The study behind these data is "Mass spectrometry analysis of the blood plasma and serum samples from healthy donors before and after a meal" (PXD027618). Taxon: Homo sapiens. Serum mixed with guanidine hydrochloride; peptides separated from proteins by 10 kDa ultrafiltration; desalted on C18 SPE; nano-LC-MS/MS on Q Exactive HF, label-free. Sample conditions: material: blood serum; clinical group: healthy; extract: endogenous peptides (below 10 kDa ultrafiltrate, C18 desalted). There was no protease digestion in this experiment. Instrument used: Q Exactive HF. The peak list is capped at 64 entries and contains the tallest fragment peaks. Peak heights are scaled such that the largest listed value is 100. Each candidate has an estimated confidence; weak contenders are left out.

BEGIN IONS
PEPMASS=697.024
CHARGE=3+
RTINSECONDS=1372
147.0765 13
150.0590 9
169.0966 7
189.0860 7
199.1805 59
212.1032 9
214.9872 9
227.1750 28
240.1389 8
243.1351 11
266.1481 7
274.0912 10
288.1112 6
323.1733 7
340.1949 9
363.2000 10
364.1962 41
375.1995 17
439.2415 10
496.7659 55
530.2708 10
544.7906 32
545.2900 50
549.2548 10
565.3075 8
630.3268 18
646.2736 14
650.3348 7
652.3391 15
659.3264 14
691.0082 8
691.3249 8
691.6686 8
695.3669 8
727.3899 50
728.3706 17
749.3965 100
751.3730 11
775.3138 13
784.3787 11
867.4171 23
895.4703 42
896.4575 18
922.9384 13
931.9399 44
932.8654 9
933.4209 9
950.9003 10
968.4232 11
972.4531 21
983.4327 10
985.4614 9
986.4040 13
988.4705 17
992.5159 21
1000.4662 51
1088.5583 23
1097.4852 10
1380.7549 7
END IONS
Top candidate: ILESEEKGDPNKPSGFRSV
Estimated confidence: good, 90%
Runners-up: none found
Intensity explained: 38%
Backbone bonds with an ion: 8 of 18
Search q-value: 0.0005
Protein match: PDZ and LIM domain protein 1 (PDLIM1, O00151)
Location: 222-240
Neutral mass: 2088.050 Da
Fragment matches:
mz,ion
199.1805,a2
227.1750,b2
340.1949,internal PNK
375.1995,y7²⁺
439.2415,y8²⁺
544.7906,y10²⁺
565.3075,y5
652.3391,y6
659.3264,y18³⁺
691.0082,parent-H2O³⁺
749.3965,y7
867.4171,y16²⁺
922.9384,y17-H2O²⁺
931.9399,y17²⁺
988.4705,y18²⁺
1088.5583,y10